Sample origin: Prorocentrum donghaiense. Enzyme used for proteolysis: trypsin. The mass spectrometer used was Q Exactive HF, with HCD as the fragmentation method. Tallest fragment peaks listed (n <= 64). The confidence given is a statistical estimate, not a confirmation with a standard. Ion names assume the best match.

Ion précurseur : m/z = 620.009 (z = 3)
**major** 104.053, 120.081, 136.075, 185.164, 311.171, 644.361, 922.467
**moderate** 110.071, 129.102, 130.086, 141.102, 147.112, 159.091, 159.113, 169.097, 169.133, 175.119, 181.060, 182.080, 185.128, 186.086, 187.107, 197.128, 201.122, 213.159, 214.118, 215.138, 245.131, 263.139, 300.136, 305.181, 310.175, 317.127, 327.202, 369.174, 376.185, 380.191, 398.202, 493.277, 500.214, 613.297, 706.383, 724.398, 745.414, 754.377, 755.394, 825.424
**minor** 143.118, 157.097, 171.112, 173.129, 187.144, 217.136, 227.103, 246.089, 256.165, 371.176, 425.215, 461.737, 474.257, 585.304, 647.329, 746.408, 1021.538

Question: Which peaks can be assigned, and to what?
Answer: 104.05 imm M; 129.10 y1-H2O; 130.09 y1-NH3; 136.08 imm Y; 147.11 y1; 185.16 a2; 213.16 b2; 300.14 int(PAM); 310.18 y2; 311.17 int(VNP); 327.20 b3; 371.18 int(PAMA); 398.20 int(PVNS); 425.22 int(NPVN); 461.74 y8++; 500.21 int(PAMAE); 613.30 int(PAMAEL); 706.38 b7-H2O; 724.40 b7; 754.38 y6; 922.47 y8; 1021.54 y9

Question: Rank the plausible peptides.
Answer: IVNPVNSIVPAMAELYK
Match confidence: 0.99

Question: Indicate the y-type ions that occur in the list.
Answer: y1, y2, y6, y8 and y9.